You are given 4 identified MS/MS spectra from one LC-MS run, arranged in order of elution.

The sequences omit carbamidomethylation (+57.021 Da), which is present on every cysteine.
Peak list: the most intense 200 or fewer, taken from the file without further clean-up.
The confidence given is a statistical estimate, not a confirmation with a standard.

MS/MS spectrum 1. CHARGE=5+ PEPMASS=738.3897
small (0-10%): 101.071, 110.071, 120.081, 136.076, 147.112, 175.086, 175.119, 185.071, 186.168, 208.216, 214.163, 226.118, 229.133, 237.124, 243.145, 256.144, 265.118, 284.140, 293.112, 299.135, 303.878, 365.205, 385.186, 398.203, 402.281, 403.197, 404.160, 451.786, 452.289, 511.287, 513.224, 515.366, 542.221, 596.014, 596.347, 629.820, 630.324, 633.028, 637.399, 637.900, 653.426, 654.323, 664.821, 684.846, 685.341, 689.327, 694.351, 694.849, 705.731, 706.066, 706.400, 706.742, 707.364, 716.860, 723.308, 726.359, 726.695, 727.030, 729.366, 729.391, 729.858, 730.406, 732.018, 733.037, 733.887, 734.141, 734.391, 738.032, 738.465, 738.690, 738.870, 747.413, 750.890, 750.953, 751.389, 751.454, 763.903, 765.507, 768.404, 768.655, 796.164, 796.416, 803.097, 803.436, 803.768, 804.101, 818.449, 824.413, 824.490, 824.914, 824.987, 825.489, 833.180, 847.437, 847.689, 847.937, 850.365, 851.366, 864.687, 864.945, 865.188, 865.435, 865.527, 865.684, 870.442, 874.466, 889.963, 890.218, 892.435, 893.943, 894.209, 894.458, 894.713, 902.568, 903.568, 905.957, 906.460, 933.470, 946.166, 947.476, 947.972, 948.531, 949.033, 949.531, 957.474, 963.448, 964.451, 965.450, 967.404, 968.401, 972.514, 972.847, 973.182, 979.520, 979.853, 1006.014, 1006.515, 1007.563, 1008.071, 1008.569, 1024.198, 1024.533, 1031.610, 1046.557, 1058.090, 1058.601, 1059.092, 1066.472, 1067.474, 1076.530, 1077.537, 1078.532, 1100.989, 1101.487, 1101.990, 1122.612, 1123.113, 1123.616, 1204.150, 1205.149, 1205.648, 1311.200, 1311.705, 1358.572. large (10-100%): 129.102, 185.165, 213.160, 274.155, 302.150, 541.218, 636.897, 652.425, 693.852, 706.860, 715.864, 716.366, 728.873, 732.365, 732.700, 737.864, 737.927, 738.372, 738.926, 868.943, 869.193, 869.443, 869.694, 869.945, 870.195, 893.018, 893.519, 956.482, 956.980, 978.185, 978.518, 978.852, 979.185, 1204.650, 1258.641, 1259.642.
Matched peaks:
m/z 175.119: y1 +R
m/z 402.281: y3 +VK
m/z 515.366: y4 +I
m/z 652.425: y5 +H
m/z 765.507: y6 +L
m/z 902.568: y7 +H
m/z 451.786: y7 2+
m/z 1031.610: y8 +E
m/z 636.897: y10 2+ +IK
m/z 750.953: y12 2+ +ID
m/z 824.490: y13 2+ +F
m/z 893.018: y14 2+ +H
m/z 1007.563: y16 2+ +TQ
m/z 1058.090: y17 2+ +T
m/z 705.731: y17 3+
m/z 1122.612: y18 2+ +E
m/z 1204.150: y19 2+ +Y
m/z 803.097: y19 3+
m/z 978.185: y26 3+
m/z 213.160: b2 +LV
m/z 948.531: y15-NH3 2+
m/z 185.165: a2
m/z 404.160: internal SGMQ
m/z 101.071: imm. Q
m/z 110.071: imm. H
m/z 120.081: imm. F
m/z 136.076: imm. Y
m/z 186.168: a2 isotope
m/z 214.163: b2 isotope
m/z 452.289: y7 2+ isotope
m/z 637.399: y10 2+ isotope
m/z 637.900: y10 2+ 2nd isotope
m/z 653.426: y5 isotope
m/z 706.066: y17 3+ isotope
m/z 706.400: y17 3+ 2nd isotope
m/z 751.454: y12 2+ isotope
m/z 803.436: y19 3+ isotope
m/z 803.768: y19 3+ 2nd isotope
m/z 804.101: y19 3+ 3rd isotope
m/z 824.987: y13 2+ isotope
m/z 825.489: y13 2+ 2nd isotope
m/z 893.519: y14 2+ isotope
m/z 903.568: y7 isotope
m/z 949.033: y15-NH3 2+ isotope
m/z 949.531: y15-NH3 2+ 2nd isotope
m/z 978.518: y26 3+ isotope
m/z 978.852: y26 3+ 2nd isotope
m/z 979.185: y26 3+ 3rd isotope
m/z 1008.071: y16 2+ isotope
m/z 1008.569: y16 2+ 2nd isotope
m/z 1123.113: y18 2+ isotope
m/z 1123.616: y18 2+ 2nd isotope
m/z 1204.650: y19 2+ isotope
m/z 1205.149: y19 2+ 2nd isotope
m/z 1205.648: y19 2+ 3rd isotope
First choice: LVSGMQHPGSAGGVYETTQHFIDIKEHLHIVKR picked at isotope +3
Estimated confidence: 90%

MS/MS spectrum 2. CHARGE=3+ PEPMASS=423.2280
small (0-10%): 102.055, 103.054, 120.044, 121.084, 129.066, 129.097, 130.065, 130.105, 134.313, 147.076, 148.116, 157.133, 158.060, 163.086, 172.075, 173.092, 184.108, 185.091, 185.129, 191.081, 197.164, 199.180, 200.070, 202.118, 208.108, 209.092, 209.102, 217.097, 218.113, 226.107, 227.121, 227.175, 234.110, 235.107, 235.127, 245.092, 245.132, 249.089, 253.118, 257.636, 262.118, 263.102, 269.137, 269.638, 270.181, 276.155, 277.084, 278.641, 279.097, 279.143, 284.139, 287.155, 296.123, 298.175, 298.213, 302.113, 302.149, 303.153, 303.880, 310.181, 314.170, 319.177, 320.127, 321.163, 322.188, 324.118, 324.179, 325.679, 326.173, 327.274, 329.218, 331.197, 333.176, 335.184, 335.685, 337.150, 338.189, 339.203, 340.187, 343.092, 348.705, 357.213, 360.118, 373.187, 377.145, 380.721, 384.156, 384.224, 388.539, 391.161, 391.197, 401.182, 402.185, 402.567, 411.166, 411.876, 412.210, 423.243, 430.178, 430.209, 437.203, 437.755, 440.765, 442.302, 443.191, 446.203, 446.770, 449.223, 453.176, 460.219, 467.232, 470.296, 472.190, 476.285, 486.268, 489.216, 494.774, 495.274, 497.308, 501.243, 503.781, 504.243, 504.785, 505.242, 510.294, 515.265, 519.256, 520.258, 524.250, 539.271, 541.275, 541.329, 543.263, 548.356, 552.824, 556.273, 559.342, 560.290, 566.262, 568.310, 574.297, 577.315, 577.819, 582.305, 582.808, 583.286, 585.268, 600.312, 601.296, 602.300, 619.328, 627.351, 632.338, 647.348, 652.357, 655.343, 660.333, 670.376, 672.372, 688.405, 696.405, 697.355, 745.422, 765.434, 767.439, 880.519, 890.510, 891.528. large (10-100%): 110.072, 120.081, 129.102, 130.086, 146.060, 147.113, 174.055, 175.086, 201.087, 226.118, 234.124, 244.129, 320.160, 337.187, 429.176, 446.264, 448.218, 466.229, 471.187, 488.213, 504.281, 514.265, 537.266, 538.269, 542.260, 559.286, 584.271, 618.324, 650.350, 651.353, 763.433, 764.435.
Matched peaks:
m/z 147.113: y1 +K
m/z 337.187: y2 +W[Trp->Kynurenin]
m/z 466.229: y3 +E
m/z 537.266: y4 +A
m/z 269.137: y4 2+
m/z 650.350: y5 +L
m/z 325.679: y5 2+
m/z 763.433: y6 +I
m/z 891.528: y7 +K
m/z 446.264: y7 2+
m/z 503.781: y8 2+ +D
m/z 577.315: y9 2+ +F
m/z 262.118: b2 +NF
m/z 377.145: b3 +D
m/z 505.242: b4 +K
m/z 618.324: b5 +I
m/z 129.102: y1-H2O
m/z 130.086: y1-NH3
m/z 319.177: y2-H2O
m/z 320.160: y2-NH3
m/z 448.218: y3-H2O
m/z 519.256: y4-H2O
m/z 632.338: y5-H2O
m/z 745.422: y6-H2O
m/z 437.755: y7-NH3 2+
m/z 494.774: y8-H2O 2+
m/z 568.310: y9-H2O 2+
m/z 245.092: b2-NH3
m/z 360.118: b3-NH3
m/z 488.213: b4-NH3
m/z 600.312: b5-H2O
m/z 601.296: b5-NH3
m/z 234.124: a2
m/z 157.133: internal LA-CO
m/z 173.092: internal AE-CO
m/z 185.129: internal LA
m/z 199.180: internal IL-CO
m/z 201.087: internal AE
m/z 227.175: internal IL
m/z 235.107: internal FD-CO
m/z 244.129: internal DK
m/z 263.102: internal FD
m/z 298.213: internal ILA
m/z 314.170: internal LAE
m/z 357.213: internal DKI
m/z 391.161: internal AEW[Trp->Kynurenin]
m/z 391.197: internal FDK
m/z 470.296: internal DKIL
m/z 504.243: internal LAEW[Trp->Kynurenin]
m/z 504.281: internal FDKI
m/z 102.055: imm. E
m/z 120.081: imm. F
m/z 121.084: imm. F isotope
m/z 130.105: y1-H2O isotope
m/z 148.116: y1 isotope
m/z 235.127: a2 isotope
m/z 245.132: internal DK isotope
m/z 269.638: y4 2+ isotope
m/z 321.163: y2-NH3 isotope
m/z 338.189: y2 isotope
m/z 446.770: y7 2+ isotope
m/z 449.223: y3-H2O isotope
m/z 467.232: y3 isotope
m/z 489.216: b4-NH3 isotope
m/z 495.274: y8-H2O 2+ isotope
m/z 520.258: y4-H2O isotope
m/z 538.269: y4 isotope
m/z 539.271: y4 2nd isotope
m/z 577.819: y9 2+ isotope
m/z 602.300: b5-NH3 isotope
m/z 619.328: b5 isotope
m/z 651.353: y5 isotope
m/z 652.357: y5 2nd isotope
m/z 764.435: y6 isotope
m/z 765.434: y6 2nd isotope
First choice: NFDKILAEW[Trp->Kynurenin]K
Estimated confidence: 90%

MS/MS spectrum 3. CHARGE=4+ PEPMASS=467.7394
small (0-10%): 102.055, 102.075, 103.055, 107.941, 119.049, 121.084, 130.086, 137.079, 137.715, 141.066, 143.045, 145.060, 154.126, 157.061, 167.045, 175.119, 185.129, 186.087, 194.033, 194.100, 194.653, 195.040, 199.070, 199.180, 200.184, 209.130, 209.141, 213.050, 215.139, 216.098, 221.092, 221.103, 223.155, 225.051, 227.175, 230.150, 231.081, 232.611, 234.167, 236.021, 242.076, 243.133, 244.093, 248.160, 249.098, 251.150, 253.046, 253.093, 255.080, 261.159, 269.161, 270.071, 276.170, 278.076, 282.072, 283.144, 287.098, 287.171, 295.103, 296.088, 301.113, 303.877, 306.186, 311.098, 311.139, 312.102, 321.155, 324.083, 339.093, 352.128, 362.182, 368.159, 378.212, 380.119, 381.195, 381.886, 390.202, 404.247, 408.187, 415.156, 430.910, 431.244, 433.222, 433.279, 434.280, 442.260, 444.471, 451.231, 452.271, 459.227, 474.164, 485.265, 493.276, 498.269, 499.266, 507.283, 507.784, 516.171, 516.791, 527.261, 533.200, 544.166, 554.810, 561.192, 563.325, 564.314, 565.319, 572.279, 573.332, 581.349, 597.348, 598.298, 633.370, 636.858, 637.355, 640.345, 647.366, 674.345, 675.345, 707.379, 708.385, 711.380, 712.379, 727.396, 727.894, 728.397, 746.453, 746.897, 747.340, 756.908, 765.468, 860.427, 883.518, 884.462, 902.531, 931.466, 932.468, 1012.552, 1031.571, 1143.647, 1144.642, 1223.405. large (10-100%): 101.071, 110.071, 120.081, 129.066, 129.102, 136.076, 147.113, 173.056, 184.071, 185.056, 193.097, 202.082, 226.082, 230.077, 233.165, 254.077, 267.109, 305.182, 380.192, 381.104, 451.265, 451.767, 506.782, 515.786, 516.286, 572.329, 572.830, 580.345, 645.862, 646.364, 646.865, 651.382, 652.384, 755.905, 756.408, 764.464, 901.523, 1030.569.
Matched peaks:
m/z 147.113: y1 +K
m/z 248.160: y2 +T
m/z 305.182: y3 +G
m/z 433.279: y4 +K
m/z 580.345: y5 +F
m/z 651.382: y6 +A
m/z 764.464: y7 +L
m/z 901.523: y8 +H
m/z 451.265: y8 2+
m/z 1030.569: y9 +E
m/z 515.786: y9 2+
m/z 1143.647: y10 +L
m/z 572.329: y10 2+
m/z 381.886: y10 3+
m/z 645.862: y11 2+ +F
m/z 430.910: y11 3+
m/z 727.396: y12 2+ +Y
m/z 485.265: y12 3+
m/z 755.905: y13 2+ +G
m/z 230.077: b2 +NN[Deamidated]
m/z 287.098: b3 +G
m/z 415.156: b5 +AG
m/z 129.102: y1-H2O
m/z 130.086: y1-NH3
m/z 230.150: y2-H2O
m/z 287.171: y3-H2O
m/z 633.370: y6-H2O
m/z 746.453: y7-H2O
m/z 883.518: y8-H2O
m/z 442.260: y8-H2O 2+
m/z 1012.552: y9-H2O
m/z 506.782: y9-H2O 2+
m/z 636.858: y11-H2O 2+
m/z 746.897: y13-H2O 2+
m/z 213.050: b2-NH3
m/z 270.071: b3-NH3
m/z 561.192: b6-NH3
m/z 202.082: a2
m/z 101.071: internal GA-CO
m/z 129.066: internal GA
m/z 145.060: internal N[Deamidated]G-CO
m/z 173.056: internal N[Deamidated]G
m/z 185.129: internal LA
m/z 186.087: internal GAG
m/z 193.097: internal GY-CO
m/z 215.139: internal LE-CO
m/z 221.092: internal GY
m/z 223.155: internal HL-CO
m/z 233.165: internal FL-CO
m/z 243.133: internal LE
m/z 244.093: internal N[Deamidated]GA
m/z 249.098: internal EH-H2O
m/z 251.150: internal HL
m/z 261.159: internal FL
m/z 267.109: internal EH
m/z 276.170: internal FK
m/z 283.144: internal YF-CO
m/z 301.113: internal N[Deamidated]GAG
m/z 311.139: internal YF
m/z 362.182: internal LEH-H2O
m/z 368.159: internal GYF
m/z 380.192: internal LEH
m/z 390.202: internal FLE
m/z 451.231: internal EHLA
m/z 493.276: internal LEHL
m/z 527.261: internal FLEH
m/z 102.055: imm. E
m/z 110.071: imm. H
m/z 120.081: imm. F
m/z 136.076: imm. Y
m/z 102.075: internal GA-CO isotope
m/z 121.084: imm. F isotope
m/z 137.079: imm. Y isotope
m/z 194.100: internal GY-CO isotope
m/z 231.081: b2 isotope
m/z 234.167: internal FL-CO isotope
m/z 306.186: y3 isotope
m/z 381.195: internal LEH isotope
m/z 431.244: y11 3+ isotope
m/z 434.280: y4 isotope
m/z 451.767: y8 2+ isotope
m/z 452.271: y8 2+ 2nd isotope
m/z 507.283: y9-H2O 2+ isotope
m/z 507.784: y9-H2O 2+ 2nd isotope
m/z 516.286: y9 2+ isotope
m/z 516.791: y9 2+ 2nd isotope
m/z 572.830: y10 2+ isotope
m/z 573.332: y10 2+ 2nd isotope
m/z 581.349: y5 isotope
m/z 637.355: y11-H2O 2+ isotope
m/z 646.364: y11 2+ isotope
m/z 646.865: y11 2+ 2nd isotope
m/z 647.366: y11 2+ 3rd isotope
m/z 652.384: y6 isotope
m/z 727.894: y12 2+ isotope
m/z 728.397: y12 2+ 2nd isotope
m/z 756.408: y13 2+ isotope
m/z 756.908: y13 2+ 2nd isotope
m/z 765.468: y7 isotope
m/z 902.531: y8 isotope
m/z 1031.571: y9 isotope
m/z 1144.642: y10 isotope
First choice: NN[Deamidated]GAGYFLEHLAFKGTK
Estimated confidence: 90%
Other possibilities: N[Deamidated]NGAGYFLEHLAFKGTK, 5%

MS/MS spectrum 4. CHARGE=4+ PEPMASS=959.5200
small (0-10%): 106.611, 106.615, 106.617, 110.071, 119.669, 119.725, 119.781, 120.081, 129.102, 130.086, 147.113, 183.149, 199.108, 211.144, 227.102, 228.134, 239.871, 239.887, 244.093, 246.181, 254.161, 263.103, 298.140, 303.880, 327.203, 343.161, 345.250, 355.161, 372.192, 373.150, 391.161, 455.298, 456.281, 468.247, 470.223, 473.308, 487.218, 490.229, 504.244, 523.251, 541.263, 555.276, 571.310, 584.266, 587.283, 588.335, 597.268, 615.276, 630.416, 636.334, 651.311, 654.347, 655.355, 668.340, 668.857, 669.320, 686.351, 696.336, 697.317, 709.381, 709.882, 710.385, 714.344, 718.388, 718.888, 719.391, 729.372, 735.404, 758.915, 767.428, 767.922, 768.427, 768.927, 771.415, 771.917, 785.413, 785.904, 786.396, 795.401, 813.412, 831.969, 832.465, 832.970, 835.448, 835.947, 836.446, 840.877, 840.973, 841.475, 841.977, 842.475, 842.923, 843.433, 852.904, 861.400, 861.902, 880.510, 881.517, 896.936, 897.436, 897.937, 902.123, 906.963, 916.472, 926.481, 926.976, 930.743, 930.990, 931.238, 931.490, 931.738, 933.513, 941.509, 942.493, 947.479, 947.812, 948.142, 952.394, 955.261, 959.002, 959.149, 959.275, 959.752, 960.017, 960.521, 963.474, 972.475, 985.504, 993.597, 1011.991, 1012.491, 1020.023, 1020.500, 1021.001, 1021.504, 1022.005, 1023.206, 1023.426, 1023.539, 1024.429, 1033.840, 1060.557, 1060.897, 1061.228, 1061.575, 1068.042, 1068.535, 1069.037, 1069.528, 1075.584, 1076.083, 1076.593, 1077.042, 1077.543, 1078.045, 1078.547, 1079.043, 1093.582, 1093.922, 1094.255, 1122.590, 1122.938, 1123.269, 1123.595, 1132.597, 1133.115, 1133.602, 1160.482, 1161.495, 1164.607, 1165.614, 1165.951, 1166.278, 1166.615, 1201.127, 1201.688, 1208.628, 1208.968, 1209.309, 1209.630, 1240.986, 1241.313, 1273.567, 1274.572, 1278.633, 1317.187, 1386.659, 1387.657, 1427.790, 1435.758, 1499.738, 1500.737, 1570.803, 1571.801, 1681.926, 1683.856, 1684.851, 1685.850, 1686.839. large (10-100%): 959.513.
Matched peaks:
m/z 147.113: y1 +K
m/z 246.181: y2 +V
m/z 345.250: y3 +V
m/z 630.416: y6 +IAT
m/z 1427.790: y12
m/z 840.973: y14 2+ +PR
m/z 1075.584: y19 2+
m/z 1132.597: y20 2+ +N
m/z 1201.127: y21 2+ +H
m/z 947.479: y25 3+
m/z 1060.557: y28 3+ +LLL
m/z 1093.582: y29 3+ +V
m/z 1122.590: y30 3+ +S
m/z 930.743: y33 4+ +PEQ
m/z 211.144: b2 +IP
m/z 468.247: b4 +EQ
m/z 555.276: b5 +S
m/z 654.347: b6 +V
m/z 767.428: b7 +L
m/z 880.510: b8 +L
m/z 993.597: b9 +L
m/z 1201.688: b11 +HA
m/z 785.413: b14 2+ +CAH
m/z 1683.856: b15 +N
m/z 1077.042: b20 2+
m/z 1068.535: b28 3+
m/z 129.102: y1-H2O
m/z 130.086: y1-NH3
m/z 831.969: y14-H2O 2+
m/z 832.465: y14-NH3 2+
m/z 636.334: b6-H2O
m/z 1068.042: b20-H2O 2+
m/z 1685.850: b30-NH3 2+
m/z 183.149: a2
m/z 959.002: precursor 4+
m/z 355.161: internal PEQ
m/z 470.223: internal PTGVD
m/z 541.263: internal PEQSV
m/z 110.071: imm. H
m/z 655.355: b6 isotope
m/z 768.427: b7 isotope
m/z 832.970: y14-NH3 2+ isotope
m/z 841.475: y14 2+ isotope
m/z 841.977: y14 2+ 2nd isotope
m/z 842.475: y14 2+ 3rd isotope
m/z 881.517: b8 isotope
m/z 930.990: y33 4+ isotope
m/z 931.238: y33 4+ 2nd isotope
m/z 931.490: y33 4+ 3rd isotope
m/z 947.812: y25 3+ isotope
m/z 948.142: y25 3+ 2nd isotope
m/z 1060.897: y28 3+ isotope
m/z 1061.228: y28 3+ 2nd isotope
m/z 1076.083: y19 2+ isotope
m/z 1076.593: y19 2+ 2nd isotope
m/z 1077.543: b20 2+ isotope
m/z 1078.045: b20 2+ 2nd isotope
m/z 1078.547: b20 2+ 3rd isotope
m/z 1093.922: y29 3+ isotope
m/z 1094.255: y29 3+ 2nd isotope
m/z 1684.851: b15 isotope
First choice: IPEQSVLLLHACAHNPTGVDPRPEQWKEIATVVK picked at isotope +2
Estimated confidence: 90%

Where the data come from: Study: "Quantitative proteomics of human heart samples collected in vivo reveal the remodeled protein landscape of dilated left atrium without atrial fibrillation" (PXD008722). The sample originates from Homo sapiens. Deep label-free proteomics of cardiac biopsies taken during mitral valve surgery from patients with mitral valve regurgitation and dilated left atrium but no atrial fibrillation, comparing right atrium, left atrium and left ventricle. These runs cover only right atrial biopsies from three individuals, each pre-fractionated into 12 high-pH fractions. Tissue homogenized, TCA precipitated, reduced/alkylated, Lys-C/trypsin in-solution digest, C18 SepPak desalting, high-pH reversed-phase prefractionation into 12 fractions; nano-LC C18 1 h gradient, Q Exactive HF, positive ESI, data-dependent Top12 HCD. Protein digestion was performed with trypsin. Fragmentation by HCD.